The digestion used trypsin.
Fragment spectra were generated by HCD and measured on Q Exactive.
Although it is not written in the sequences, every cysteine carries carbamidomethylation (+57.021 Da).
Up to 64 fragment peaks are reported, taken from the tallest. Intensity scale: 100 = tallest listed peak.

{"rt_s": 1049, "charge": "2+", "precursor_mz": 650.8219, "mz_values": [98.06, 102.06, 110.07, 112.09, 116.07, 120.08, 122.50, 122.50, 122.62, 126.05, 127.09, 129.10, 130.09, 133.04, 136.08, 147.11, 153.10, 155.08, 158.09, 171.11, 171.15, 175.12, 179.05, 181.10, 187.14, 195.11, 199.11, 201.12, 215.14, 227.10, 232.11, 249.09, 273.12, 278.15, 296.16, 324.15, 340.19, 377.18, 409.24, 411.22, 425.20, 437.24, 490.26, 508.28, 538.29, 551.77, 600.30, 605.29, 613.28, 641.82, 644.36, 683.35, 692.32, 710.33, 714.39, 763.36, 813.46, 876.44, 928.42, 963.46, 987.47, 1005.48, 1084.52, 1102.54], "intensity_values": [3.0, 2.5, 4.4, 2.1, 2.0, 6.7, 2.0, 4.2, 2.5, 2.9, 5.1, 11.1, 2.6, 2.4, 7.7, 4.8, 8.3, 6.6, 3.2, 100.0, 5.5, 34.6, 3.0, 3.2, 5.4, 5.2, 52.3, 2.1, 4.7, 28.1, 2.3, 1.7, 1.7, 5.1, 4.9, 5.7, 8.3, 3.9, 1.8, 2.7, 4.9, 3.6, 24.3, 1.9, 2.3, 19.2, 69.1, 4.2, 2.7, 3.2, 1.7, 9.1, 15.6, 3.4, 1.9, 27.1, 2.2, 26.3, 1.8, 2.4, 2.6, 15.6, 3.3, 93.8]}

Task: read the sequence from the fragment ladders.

The precursor appears at m/z 650.8219 with charge 2+; its neutral mass is 1299.629 Da.

y ladder as read from the C-terminus, with water plus a proton (19.018) as the base:
y1 175.12: +156.10 = R
y3 377.18: +202.06 = a gap (could be A + M, or D + S, in either order)
y4 490.26: +113.08 = L/I
y5 605.29: +115.03 = D
y6 692.32: +87.03 = S
y7 763.36: +71.04 = A
y8 876.44: +113.08 = L/I
y9 1005.48: +129.04 = E
y10 1102.54: +97.06 = P
Mass difference, last y ion to MH+: 198.10 = a gap (could be P + T, in either order)

Stepping through the b ions from the N-terminus, beginning from a proton (1.007):
b2 199.11: +198.10 = a gap (could be P + T, in either order)
b3 296.16: +97.05 = P
b4 425.20: +129.04 = E
b5 538.29: +113.09 = L/I

What the steps support is [198.10 Da]PELASDL[202.06 Da]R; they leave the rest open. Leu and Ile weigh the same, so both are written L.

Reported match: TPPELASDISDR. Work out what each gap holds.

The gap of 198.10 is TP, calculated 198.100.
The gap of 202.06 is SD, calculated 202.059.
The whole peptide comes to 1299.631 Da, against 1299.629 measured.

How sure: very strong, 99%
Assignments:
- 175.12: y1
- 377.18: y3
- 490.26: y4
- 605.29: y5
- 692.32: y6
- 763.36: y7
- 876.44: y8
- 1005.48: y9
- 1102.54: y10
- 551.77: y10 2+
- 600.30: y11 2+
- 199.11: b2
- 296.16: b3
- 425.20: b4
- 538.29: b5
- 158.09: y1-NH3
- 273.12: y2-NH3
- 987.47: y9-H2O
- 1084.52: y10-H2O
- 181.10: b2-H2O
- 278.15: b3-H2O
- 171.11: a2
- 641.82: parent-H2O 2+
- 195.11: int. PP
- 201.12: int. IS
- 227.10: int. PE
- 324.15: int. PPE
- 340.19: int. PEL
- 411.22: int. PELA
- 437.24: int. PPEL
- 508.28: int. PPELA
- 613.28: int. PELASD
- 102.06: imm E
- 112.09: imm R-NH3